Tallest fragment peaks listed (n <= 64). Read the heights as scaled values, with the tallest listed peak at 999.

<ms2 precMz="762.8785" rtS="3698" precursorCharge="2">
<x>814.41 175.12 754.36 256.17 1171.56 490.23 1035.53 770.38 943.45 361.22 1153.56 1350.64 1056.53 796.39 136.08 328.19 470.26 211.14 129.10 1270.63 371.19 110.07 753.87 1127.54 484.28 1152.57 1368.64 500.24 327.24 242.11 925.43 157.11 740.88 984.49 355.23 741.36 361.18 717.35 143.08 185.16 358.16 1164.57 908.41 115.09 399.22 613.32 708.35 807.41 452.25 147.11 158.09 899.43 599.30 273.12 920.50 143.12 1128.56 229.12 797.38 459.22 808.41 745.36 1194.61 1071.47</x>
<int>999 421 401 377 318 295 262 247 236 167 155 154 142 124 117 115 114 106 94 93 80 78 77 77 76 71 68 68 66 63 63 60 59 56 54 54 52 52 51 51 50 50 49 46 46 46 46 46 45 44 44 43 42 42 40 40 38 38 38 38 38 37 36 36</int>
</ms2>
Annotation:
  175.12 y1 +R
  361.18 y3 +AD
  490.23 y4 +E
  1194.61 y10
  1368.64 y11 +C(+71.04)
  708.35 b5
  807.41 b6 +V
  920.50 b7 +L
  1035.53 b8 +D
  1164.57 b9 +E
  1350.64 b11 +AD
  157.11 y1-H2O
  158.09 y1-NH3
  273.12 y2-NH3
  452.25 b7-NH3++
  753.87 prec-H2O++
  754.36 prec-NH3++
  328.19 internal-VLD
  358.16 internal-LDE
  136.08 immonium Y
Match: RC(+71.04)TYLVLDEADR (confidence 90%)
PTMs: propionamide on C2
Elemental formula: C64H105N19O22S
Calculated monoisotopic mass: 1523.7402 Da
Error: +1.5 ppm
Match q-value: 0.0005
Precursor neutral mass: 1523.742 Da

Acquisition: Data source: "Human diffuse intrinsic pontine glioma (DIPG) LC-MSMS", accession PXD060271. Taxon: Homo sapiens. Experimental condition: material: cells; extract: anti-Flag immunoprecipitation. Cleaved with trypsin. Setup: Q Exactive HF, HCD.